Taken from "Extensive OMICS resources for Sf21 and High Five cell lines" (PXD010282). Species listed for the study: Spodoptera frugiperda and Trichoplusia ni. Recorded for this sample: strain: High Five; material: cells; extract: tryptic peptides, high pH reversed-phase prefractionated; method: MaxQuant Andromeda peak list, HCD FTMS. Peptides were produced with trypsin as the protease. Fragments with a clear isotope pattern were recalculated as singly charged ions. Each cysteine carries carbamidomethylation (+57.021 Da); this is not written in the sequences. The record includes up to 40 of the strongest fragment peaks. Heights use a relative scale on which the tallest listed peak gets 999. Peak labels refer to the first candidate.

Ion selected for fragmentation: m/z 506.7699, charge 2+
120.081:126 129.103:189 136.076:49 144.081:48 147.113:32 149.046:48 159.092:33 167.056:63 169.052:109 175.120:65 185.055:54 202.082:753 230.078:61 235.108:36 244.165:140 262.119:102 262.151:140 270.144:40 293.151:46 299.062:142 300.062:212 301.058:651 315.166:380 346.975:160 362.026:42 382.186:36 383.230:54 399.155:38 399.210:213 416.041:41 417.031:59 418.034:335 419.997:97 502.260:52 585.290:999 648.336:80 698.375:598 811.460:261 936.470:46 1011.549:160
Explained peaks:
mz,ion
175.120,y1 +R
262.151,y2 +S
399.210,y3 +H
585.290,y4 +W
293.151,y4++
698.375,y5 +I
811.460,y6 +L
202.082,b2 +SN
315.166,b3 +L
382.186,y3-NH3
185.055,b2-NH3
159.092,immonium W
Top candidate: SNLIWHSR (near certain, 99%)
Mods: none
Formula: C45H69N15O12
Theoretical neutral mass: 1011.5250 Da
Cleavages seen: 6 of 7
Observed mass: 1011.525 Da
Residues the ladder does not order: S1-N2